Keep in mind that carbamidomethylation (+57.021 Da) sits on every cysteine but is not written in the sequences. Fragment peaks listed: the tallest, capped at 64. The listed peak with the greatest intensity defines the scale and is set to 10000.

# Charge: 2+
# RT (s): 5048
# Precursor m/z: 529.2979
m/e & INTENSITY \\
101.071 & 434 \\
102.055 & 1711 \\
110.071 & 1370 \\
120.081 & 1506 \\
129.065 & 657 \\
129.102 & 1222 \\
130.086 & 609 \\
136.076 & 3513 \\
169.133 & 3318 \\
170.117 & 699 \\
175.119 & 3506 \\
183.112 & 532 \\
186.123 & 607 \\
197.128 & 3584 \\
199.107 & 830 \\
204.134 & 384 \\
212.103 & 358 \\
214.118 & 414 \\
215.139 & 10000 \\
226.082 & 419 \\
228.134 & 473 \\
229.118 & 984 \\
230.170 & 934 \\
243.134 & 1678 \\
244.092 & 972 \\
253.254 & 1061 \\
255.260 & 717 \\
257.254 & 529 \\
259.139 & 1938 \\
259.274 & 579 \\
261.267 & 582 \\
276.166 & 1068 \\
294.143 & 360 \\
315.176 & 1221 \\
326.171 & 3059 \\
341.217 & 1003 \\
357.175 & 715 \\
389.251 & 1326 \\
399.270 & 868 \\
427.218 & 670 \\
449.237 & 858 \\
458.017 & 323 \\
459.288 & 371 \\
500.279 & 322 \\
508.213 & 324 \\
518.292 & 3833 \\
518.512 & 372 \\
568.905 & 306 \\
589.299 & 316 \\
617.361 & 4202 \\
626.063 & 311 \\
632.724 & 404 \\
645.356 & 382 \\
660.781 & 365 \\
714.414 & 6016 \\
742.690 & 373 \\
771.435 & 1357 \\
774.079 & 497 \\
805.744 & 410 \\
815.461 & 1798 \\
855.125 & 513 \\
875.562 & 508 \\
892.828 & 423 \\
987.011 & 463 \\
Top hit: EITPVEITR (confidence 0.99)
Molecular formula: C46H80N12O16
Calculated monoisotopic mass: 1056.5815 Da
Mass error: -0.3 ppm
Explained intensity: 61%
Bonds covered: 7 of 8
Observed mass: 1056.581 Da
Assigned peaks:
- 175.119: y1
- 276.166: y2
- 389.251: y3
- 518.292: y4
- 617.361: y5
- 714.414: y6
- 815.461: y7
- 243.134: b2
- 259.139: y2-NH3
- 500.279: y4-H2O
- 326.171: b3-H2O
- 102.055: a1
- 215.139: a2
- 169.133: internal PV-CO
- 197.128: internal PV
- 199.107: internal TP
- 229.118: internal VE
- 427.218: internal TPVE

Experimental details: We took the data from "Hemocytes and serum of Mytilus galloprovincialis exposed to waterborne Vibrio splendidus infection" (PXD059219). The biological material was derived from Mytilus galloprovincialis. Conditions of this sample: run type: fraction series; material: hemocytes; tmt mix: 5 control and 5 Vibrio splendidus infected pools; fraction: high pH fraction 1. Protease for the digest: trypsin. Which instrument? LTQ Orbitrap Elite.